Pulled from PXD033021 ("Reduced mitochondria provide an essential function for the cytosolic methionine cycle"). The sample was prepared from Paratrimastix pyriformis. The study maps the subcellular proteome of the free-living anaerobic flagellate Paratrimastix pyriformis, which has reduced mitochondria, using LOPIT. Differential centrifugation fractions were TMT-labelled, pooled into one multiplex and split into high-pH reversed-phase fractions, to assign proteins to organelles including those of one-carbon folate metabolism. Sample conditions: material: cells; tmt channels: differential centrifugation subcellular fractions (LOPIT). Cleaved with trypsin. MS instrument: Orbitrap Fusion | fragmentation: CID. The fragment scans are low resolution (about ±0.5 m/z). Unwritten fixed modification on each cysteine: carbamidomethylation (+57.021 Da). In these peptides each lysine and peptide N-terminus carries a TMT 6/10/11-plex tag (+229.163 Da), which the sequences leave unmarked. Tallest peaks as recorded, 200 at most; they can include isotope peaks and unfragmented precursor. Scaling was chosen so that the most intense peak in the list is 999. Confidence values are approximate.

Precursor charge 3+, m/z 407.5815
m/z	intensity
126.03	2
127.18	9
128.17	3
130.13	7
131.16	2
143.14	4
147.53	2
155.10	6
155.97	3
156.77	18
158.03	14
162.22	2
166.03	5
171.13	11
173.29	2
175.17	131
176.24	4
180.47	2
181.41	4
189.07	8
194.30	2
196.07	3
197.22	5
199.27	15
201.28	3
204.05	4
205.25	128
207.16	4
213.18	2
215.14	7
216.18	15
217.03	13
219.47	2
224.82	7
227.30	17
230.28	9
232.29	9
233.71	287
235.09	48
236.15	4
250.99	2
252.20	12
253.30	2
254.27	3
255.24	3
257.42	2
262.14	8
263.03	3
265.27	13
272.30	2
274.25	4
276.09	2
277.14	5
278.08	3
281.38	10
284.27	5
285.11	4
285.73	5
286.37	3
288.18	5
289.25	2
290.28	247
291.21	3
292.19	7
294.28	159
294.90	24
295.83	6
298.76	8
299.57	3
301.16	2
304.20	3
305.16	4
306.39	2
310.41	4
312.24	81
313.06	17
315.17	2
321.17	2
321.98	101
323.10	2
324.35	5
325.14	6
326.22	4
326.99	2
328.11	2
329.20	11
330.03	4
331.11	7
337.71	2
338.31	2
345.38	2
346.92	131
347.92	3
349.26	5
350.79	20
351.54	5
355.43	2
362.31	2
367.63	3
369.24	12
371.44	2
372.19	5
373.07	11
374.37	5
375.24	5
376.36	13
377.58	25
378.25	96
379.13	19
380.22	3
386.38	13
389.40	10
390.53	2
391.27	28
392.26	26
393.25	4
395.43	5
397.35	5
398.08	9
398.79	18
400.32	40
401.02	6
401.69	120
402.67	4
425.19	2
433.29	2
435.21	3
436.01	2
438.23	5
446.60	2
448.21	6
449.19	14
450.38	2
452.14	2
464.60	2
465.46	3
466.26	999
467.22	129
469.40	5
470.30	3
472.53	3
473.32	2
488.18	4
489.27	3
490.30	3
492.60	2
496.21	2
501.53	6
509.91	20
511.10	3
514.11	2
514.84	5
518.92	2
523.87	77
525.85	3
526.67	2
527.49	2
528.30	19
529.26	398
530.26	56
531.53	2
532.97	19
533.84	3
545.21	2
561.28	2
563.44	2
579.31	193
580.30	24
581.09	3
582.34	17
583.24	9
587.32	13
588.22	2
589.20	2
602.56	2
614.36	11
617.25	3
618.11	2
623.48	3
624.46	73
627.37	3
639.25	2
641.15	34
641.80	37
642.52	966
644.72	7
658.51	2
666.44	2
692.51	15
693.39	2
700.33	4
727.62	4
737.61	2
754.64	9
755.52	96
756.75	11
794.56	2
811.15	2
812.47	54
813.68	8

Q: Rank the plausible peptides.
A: VAELLGPHR
Conf.: very high, 99%

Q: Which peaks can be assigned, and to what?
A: 466.26 is y4; 642.52 is b4; 529.26 is b3; 233.71 is y4++; 290.28 is y5++; 579.31 is y5; 294.28 is y2-H2O; 175.17 is y1; 346.92 is y6++; 467.22 is y4 13C; 205.25 is y3++; 401.69 is prec-H2O+++; 321.98 is b4++; 755.52 is b5; 378.25 is b5++; 312.24 is y2; 523.87 is b8++; 624.46 is b4-H2O; 530.26 is b3 13C; 812.47 is b6; 400.32 is b2; 391.27 is y3-H2O; 580.30 is y5 13C

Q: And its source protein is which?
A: N-terminal acetyltransferase A complex auxiliary subunit NAA15 (PAPYR_9584, A0ABQ8UAQ7), residues 800 to 808.

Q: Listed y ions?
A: y1, y2, y3, y4, y5 and y6.

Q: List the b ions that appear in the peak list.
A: b2, b3, b4, b5, b6 and b8.

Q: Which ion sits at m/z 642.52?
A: Ion b4 is the peak at m/z 642.52: the first 4 residues (VAEL), charge 1+.